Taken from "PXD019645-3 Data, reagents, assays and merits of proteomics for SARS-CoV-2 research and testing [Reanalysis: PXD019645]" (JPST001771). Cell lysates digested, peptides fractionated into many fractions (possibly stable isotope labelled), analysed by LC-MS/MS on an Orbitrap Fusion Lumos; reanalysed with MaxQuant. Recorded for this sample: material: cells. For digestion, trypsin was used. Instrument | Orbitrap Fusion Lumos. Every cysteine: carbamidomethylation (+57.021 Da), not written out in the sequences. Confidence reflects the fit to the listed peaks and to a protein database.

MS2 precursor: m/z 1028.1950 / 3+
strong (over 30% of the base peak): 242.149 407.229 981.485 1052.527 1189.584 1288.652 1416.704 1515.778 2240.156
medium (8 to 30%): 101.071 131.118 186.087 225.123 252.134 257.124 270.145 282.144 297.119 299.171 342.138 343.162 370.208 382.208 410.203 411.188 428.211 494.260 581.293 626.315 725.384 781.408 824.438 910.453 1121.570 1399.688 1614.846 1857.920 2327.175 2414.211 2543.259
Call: LQQGLESSPATINEVVQVHAAESISSPYK (99%)
Theoretical neutral mass: 3081.5619 Da
Share of listed intensity explained: 89%
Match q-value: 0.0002
Neutral mass: 3081.563 Da
Matched peaks: y3 +PYK at 407.229, y4 +S at 494.260, y5 +S at 581.293, y7 +SI at 781.408, y8 +E at 910.453, y9 +A at 981.485, y10 +A at 1052.527, y11 +H at 1189.584, y12 +V at 1288.652, y13 +Q at 1416.704, y14 +V at 1515.778, y15 +V at 1614.846, y17 +NE at 1857.920, y21 at 2240.156, y22 +S at 2327.175, y23 +S at 2414.211, y24 +E at 2543.259, b2 +LQ at 242.149, b3 +Q at 370.208, y5-18(2+) at 282.144, y13-17 at 1399.688, b2-17 at 225.123, b4-17 at 410.203, internal-QG at 186.087, internal-PAT-18 at 252.134, internal-QQ at 257.124, internal-PAT at 270.145, internal-QGL at 299.171, internal-NEV at 343.162, internal-QGLE at 428.211, internal-PATINE at 626.315, immonium Q at 101.071